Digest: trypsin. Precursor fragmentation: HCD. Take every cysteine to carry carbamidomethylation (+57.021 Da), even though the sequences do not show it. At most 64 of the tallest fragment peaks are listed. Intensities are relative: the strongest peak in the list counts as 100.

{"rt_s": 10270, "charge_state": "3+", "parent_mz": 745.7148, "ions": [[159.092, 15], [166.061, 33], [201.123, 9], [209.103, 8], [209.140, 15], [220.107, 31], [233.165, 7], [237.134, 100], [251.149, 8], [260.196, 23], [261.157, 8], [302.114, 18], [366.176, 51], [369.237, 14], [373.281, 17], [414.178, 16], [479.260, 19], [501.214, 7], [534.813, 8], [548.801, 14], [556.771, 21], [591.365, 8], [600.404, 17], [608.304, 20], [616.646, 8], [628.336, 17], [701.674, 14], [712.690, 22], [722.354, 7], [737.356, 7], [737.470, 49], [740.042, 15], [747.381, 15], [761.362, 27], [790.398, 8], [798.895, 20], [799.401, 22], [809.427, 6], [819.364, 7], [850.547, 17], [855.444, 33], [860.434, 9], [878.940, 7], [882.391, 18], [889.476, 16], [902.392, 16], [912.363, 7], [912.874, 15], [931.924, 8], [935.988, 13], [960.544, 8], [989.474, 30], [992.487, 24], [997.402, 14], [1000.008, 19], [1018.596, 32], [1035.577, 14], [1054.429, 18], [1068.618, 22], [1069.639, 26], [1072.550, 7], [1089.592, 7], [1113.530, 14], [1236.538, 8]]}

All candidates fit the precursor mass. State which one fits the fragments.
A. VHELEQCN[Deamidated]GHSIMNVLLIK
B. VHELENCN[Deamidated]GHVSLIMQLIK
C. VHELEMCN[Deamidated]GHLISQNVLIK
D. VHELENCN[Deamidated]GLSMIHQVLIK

Answer: D, VHELENCN[Deamidated]GLSMIHQVLIK. The number of matched b and y ions is 9 for A, 14 for B, 10 for C and 20 for D.

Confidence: fairly high
Interpreted peaks: 201.123: int. LS, 209.140: a2, 237.134: b2, 251.149: int. IH, 260.196: y2, 366.176: b3, 369.237: y6++, 373.281: y3, 479.260: b4, 534.813: y9++, 591.365: y10++, 600.404: y5, 608.304: b5, 712.690: y18+++, 722.354: b6, 737.470: y6, 740.042: parent-NH3+++, 850.547: y7, 878.940: y15++, 882.391: b7, 931.924: b16++, 997.402: b8, 1000.008: y17++, 1054.429: b9, 1068.618: y9, 1236.538: b11-H2O